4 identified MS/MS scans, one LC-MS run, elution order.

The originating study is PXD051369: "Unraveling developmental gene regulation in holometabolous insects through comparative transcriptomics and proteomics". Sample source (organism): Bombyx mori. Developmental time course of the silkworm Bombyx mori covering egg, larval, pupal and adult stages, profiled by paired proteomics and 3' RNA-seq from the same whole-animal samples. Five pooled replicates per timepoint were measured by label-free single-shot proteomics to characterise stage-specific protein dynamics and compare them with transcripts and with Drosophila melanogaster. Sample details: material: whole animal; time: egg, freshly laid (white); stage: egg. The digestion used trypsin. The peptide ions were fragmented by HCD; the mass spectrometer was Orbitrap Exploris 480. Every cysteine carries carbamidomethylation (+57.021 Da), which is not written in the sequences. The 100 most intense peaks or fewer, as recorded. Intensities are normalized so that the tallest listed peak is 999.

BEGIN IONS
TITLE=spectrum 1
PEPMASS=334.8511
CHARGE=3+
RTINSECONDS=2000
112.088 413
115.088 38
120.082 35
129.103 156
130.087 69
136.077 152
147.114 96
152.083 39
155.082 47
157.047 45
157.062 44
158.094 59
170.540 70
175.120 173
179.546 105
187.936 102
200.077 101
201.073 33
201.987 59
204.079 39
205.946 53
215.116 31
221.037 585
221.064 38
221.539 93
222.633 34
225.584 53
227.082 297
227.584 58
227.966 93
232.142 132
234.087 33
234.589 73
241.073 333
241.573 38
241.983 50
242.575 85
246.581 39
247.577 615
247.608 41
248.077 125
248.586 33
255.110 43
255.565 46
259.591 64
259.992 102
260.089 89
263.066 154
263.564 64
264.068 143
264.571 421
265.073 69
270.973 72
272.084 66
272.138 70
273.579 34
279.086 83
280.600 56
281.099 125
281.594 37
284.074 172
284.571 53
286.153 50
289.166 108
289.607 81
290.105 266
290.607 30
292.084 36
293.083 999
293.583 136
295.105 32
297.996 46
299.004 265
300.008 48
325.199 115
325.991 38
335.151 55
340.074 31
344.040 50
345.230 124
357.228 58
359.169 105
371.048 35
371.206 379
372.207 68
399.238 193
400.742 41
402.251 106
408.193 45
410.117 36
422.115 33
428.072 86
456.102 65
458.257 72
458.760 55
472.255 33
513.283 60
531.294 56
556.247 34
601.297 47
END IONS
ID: SDRIEINR
Probability: 90%
Close rivals: none found
Bonds covered: 7 of 7 | Stretches of unproven order: none
Fragment ions:
175.120	y1 +R
289.166	y2 +N
402.251	y3 +I
531.294	y4 +E
400.742	y6++ +RI
458.257	y7++ +D
359.169	b3 +SDR
472.255	b4 +I
601.297	b5 +E
158.094	y1-NH3
272.138	y2-NH3
513.283	y4-H2O
112.088	immonium R-NH3
458.760	y7++ isotope

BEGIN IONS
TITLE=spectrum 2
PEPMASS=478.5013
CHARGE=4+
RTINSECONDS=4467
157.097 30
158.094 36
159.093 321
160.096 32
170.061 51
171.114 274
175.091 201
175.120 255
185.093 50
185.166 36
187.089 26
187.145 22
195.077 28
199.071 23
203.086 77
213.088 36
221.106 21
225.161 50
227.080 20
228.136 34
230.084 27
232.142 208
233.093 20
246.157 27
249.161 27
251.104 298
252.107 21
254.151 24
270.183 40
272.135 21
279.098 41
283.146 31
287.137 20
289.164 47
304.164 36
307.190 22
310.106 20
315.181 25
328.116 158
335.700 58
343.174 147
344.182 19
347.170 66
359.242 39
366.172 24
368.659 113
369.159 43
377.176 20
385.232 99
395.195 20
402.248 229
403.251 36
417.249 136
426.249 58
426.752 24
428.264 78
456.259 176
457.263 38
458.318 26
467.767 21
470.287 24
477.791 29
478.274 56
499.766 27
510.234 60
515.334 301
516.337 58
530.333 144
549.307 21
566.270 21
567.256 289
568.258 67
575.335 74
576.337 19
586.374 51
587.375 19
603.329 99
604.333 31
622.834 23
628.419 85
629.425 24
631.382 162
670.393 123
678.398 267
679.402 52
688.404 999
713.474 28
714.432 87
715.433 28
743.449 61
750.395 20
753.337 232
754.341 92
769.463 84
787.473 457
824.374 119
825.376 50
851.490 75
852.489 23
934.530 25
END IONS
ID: RGELFFYM[Oxidation]HQQVIAR
Probability: 90%
Close rivals: none found
Bonds covered: 11 of 14 | Stretches of unproven order: R1-E3, Q11-V12
Fragment ions:
175.120	y1 +R
246.157	y2 +A
359.242	y3 +I
586.374	y5 +QV
714.432	y6 +Q
851.490	y7 +H
426.249	y7++
499.766	y8++ +M[Oxidation]
343.174	b3 +RGE
456.259	b4 +L
603.329	b5 +F
750.395	b6 +F
158.094	y1-NH3
934.530	y8-CH4SO
467.767	y8-CH4SO++
315.181	a3
428.264	a4
575.335	a5
426.752	y7++ isotope
457.263	b4 isotope
576.337	a5 isotope
587.375	y5 isotope
604.333	b5 isotope
715.433	y6 isotope
852.489	y7 isotope

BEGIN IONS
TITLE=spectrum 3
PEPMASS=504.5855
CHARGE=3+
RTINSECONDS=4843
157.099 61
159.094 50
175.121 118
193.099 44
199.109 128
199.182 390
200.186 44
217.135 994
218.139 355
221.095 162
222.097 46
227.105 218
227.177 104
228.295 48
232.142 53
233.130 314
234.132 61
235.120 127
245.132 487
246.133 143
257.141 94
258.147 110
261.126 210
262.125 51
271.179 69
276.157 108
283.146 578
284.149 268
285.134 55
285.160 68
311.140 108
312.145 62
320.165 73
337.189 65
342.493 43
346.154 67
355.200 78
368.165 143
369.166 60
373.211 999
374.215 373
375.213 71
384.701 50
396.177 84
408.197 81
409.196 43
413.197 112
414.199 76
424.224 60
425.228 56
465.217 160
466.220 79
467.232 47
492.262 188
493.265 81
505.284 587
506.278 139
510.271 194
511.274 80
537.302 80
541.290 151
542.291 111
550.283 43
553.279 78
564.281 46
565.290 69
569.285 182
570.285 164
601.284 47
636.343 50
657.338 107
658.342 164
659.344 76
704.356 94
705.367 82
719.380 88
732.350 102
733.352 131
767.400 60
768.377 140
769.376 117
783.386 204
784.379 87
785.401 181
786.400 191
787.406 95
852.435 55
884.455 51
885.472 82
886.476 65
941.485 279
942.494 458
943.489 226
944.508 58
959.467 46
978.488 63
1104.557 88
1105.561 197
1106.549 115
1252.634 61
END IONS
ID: YPFYGVQFHPEK
Probability: 99%
Close rivals: none found
Bonds covered: 9 of 11 | Stretches of unproven order: Y1-P2, E11-K12
Fragment ions:
276.157	y2 +EK
373.211	y3 +P
510.271	y4 +H
657.338	y5 +F
785.401	y6 +Q
884.455	y7 +V
941.485	y8 +G
1104.557	y9 +Y
261.126	b2 +YP
408.197	b3 +F
258.147	y2-H2O
355.200	y3-H2O
492.262	y4-H2O
320.165	y5-H2O++
767.400	y6-H2O
768.377	y6-NH3
233.130	a2
285.160	int GVQ
368.165	int FYG
413.197	int QFH
465.217	int PFYG
467.232	int FYGV
564.281	int PFYGV
234.132	a2 isotope
369.166	int FYG isotope
374.215	y3 isotope
466.220	int PFYG isotope
493.265	y4-H2O isotope
511.274	y4 isotope
769.376	y6-NH3 isotope

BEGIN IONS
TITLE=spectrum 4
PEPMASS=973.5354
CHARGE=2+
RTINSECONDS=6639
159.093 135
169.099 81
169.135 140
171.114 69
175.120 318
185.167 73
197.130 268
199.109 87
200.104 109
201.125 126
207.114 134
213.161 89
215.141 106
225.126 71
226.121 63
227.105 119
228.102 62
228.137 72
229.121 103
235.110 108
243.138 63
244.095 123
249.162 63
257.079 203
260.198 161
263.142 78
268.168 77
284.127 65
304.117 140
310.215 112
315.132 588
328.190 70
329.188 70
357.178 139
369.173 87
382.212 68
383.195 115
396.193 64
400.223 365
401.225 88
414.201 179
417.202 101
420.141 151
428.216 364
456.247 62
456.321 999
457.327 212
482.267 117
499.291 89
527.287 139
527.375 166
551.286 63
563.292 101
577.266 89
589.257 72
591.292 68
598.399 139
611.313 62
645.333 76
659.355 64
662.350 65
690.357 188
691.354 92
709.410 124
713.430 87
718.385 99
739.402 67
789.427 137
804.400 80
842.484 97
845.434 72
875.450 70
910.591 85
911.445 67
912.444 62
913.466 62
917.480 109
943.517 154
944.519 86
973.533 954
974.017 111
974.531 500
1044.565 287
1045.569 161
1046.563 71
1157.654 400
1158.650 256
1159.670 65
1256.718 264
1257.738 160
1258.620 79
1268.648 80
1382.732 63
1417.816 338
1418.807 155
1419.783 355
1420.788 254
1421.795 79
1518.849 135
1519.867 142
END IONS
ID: AGADIVYVITTEDAAPVIK
Probability: 99%
Close rivals: none found
Bonds covered: 12 of 18 | From protein: ATP-dependent (S)-NAD(P)H-hydrate dehydratase (A0A8R1WHT8) | Stretches of unproven order: A1-A3, T11-E12, P16-V17, I18-K19
Fragment ions:
260.198	y2 +IK
456.321	y4 +PV
598.399	y6 +AA
713.430	y7 +D
943.517	y9 +TE
1044.565	y10 +T
1157.654	y11 +I
1256.718	y12 +V
1419.783	y13 +Y
1518.849	y14 +V
200.104	b3 +AGA
315.132	b4 +D
428.216	b5 +I
527.287	b6 +V
690.357	b7 +Y
789.427	b8 +V
400.223	a5
499.291	a6
973.533	prec++
244.095	int GAD
268.168	int APV
310.215	int PVI
328.190	int DIV
357.178	int GADI
401.225	a5 isotope
457.327	y4 isotope
944.519	y9 isotope
1045.569	y10 isotope
1046.563	y10 2nd isotope
1158.650	y11 isotope
1420.788	y13 isotope
1421.795	y13 2nd isotope